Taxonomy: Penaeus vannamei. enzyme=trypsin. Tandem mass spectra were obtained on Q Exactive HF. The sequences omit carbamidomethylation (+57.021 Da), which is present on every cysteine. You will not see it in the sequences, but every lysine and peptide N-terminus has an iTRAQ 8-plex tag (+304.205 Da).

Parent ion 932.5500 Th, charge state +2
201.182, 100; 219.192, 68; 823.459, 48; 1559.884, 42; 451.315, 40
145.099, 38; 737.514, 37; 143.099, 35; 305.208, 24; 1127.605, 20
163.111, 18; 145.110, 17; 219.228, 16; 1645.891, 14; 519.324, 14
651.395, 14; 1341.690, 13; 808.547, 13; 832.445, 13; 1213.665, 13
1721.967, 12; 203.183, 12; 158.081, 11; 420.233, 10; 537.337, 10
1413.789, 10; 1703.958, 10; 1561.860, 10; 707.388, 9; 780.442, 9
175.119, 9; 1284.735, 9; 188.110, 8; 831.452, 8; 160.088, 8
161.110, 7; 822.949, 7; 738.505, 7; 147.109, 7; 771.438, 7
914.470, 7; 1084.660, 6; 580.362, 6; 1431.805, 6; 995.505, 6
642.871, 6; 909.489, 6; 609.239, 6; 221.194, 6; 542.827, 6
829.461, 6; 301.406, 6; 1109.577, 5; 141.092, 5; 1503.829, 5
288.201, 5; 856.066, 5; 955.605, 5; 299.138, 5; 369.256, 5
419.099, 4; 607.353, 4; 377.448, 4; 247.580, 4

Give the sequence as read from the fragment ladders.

Precursor m/z 932.5500, charge 2+, neutral mass 1863.085 Da.

y ladder from the C-terminus, baseline water + proton = 19.018:
y1 451.315: +432.297 = K(+304.21)
y2 580.362: +129.047 = E
y3 651.395: +71.033 = A
y4 780.442: +129.047 = E
y5 909.489: +129.047 = E
y7 1127.605: +218.116 = a gap that fits A + F (order open)
Taking the last y ion from MH+ leaves 736.49 = K(+304.21) with the terminal +304.21

From the N-terminus, the b series, with one proton (1.007) as its origin:
b1 737.514: +736.507 = K(+304.21) with the terminal +304.21
b2 808.547: +71.033 = A
b3 955.605: +147.058 = F
b4 1084.660: +129.055 = E
b6 1284.735: +200.075 = a gap that fits A + E (order open)
b7 1413.789: +129.054 = E
The whole peptide (MH+ - H2O) lies 432.29 above the last b ion, matching K(+304.21)

For the matched peptide, KAFEEAEK, the calculated mass is 1863.087 Da.

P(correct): 99%
Annotated peaks:
451.32 y1 +K
580.36 y2 +E
651.40 y3 +A
780.44 y4 +E
909.49 y5 +E
1127.61 y7 +AF
737.51 b1 +K
808.55 b2 +A
955.61 b3 +F
1084.66 b4 +E
542.83 b4++
607.35 b5++ +E
1284.74 b6 +A
642.87 b6++
1413.79 b7 +E
707.39 b7++
1109.58 y7-H2O